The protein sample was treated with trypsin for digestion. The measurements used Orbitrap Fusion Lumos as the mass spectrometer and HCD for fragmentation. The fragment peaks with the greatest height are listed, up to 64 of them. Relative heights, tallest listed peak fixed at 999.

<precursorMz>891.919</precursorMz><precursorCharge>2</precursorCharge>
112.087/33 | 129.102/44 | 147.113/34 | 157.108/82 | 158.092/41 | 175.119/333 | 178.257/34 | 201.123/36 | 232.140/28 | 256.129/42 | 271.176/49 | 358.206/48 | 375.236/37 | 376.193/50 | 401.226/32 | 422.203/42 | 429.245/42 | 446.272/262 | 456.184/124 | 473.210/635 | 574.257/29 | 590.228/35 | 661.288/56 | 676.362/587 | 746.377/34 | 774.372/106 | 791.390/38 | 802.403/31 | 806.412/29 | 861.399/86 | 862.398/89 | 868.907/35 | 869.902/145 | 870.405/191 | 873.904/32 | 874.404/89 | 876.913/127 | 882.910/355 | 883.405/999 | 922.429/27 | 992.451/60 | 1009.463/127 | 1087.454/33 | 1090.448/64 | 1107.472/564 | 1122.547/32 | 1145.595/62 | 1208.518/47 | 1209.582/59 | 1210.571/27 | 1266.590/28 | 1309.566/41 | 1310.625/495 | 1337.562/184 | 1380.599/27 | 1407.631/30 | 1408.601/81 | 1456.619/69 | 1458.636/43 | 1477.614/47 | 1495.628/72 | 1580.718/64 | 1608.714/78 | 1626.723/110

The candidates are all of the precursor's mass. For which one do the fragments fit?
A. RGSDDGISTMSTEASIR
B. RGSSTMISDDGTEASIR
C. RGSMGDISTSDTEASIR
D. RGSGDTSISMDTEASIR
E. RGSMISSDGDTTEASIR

Final answer: D, RGSGDTSISMDTEASIR.

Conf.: almost certain, 99%
Matched peaks: 883.405 [prec-NH3^2] | 473.210 [b5] | 676.362 [y6] | 1107.472 [b11] | 1310.625 [y12] | 882.910 [prec-H2O^2] | 175.119 [y1] | 446.272 [y4] | 1337.562 [b13] | 1009.463 [y9] | 456.184 [b5-NH3] | 1626.723 [y16] | 774.372 [b8] | 862.398 [b9+i] | 861.399 [b9] | 157.108 [y1-H2O] | 1408.601 [b14] | 1608.714 [b16] | 1495.628 [b15] | 1580.718 [a16] | 1090.448 [b11-NH3] | 992.451 [b10] | 1209.582 [y11] | 661.288 [b7] | 271.176 [y2-NH3] | 358.206 [y3-NH3] | 1208.518 [b12] | 1477.614 [b15-H2O] | 422.203 [b9-H2O^2] | 429.245 [y4-NH3] | 158.092 [y1-NH3] | 1309.566 [a13] | 791.390 [y7] | 375.236 [y3] | 201.123 [int. SI] | 746.377 [a8] | 112.087 [immonium R-NH3] | 1122.547 [y10] | 1407.631 [y13-H2O] | 574.257 [b6] | 1380.599 [a14] | 922.429 [y8]